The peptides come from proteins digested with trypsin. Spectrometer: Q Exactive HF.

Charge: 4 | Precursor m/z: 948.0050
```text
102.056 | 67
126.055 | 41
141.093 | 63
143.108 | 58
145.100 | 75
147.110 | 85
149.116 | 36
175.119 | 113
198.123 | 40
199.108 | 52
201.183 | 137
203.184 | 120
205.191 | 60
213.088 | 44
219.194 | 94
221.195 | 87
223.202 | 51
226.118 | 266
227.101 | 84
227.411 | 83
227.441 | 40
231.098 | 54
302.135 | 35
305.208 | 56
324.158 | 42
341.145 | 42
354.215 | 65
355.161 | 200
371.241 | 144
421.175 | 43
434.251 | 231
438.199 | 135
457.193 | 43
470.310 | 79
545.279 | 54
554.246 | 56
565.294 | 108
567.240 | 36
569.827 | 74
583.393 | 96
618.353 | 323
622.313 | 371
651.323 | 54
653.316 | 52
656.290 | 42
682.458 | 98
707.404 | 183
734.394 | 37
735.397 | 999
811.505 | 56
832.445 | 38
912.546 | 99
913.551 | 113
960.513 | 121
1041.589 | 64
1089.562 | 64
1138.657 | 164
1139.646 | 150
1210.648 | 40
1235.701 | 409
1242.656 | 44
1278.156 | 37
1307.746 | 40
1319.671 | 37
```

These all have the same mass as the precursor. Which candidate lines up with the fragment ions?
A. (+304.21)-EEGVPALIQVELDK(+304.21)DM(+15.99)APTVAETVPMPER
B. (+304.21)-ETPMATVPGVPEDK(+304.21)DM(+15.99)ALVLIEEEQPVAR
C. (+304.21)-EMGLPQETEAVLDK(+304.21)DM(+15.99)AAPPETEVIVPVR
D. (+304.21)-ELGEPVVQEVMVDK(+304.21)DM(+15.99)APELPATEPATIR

Which one? C, (+304.21)-EMGLPQETEAVLDK(+304.21)DM(+15.99)AAPPETEVIVPVR. Totals of matched b and y ions: 2 for A, 2 for B, 20 for C and 2 for D.

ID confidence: 99%
Marked peaks: y1 at 175.119, y3 at 371.241, y4 at 470.310, y5 at 583.393, y6 at 682.458, y7 at 811.505, y8 at 912.546, y9 at 1041.589, y10 at 1138.657, y10^2 at 569.827, y11 at 1235.701, y11^2 at 618.353, b1 at 434.251, b2 at 565.294, b3 at 622.313, b4 at 735.397, b5 at 832.445, b6 at 960.513, b7 at 1089.562, b9 at 1319.671, y3-NH3 at 354.215, a4 at 707.404, PQ-CO internal at 198.123, PE-CO internal at 199.108, ET-H2O internal at 213.088, PQ internal at 226.118, PE internal at 227.101, ET internal at 231.098, TEA internal at 302.135, PPE internal at 324.158, PQE internal at 355.161, PETE internal at 457.193, PPETE internal at 554.246, PPETEV internal at 653.316, PQETEA internal at 656.290, imm. E at 102.056, y8 M+1 at 913.551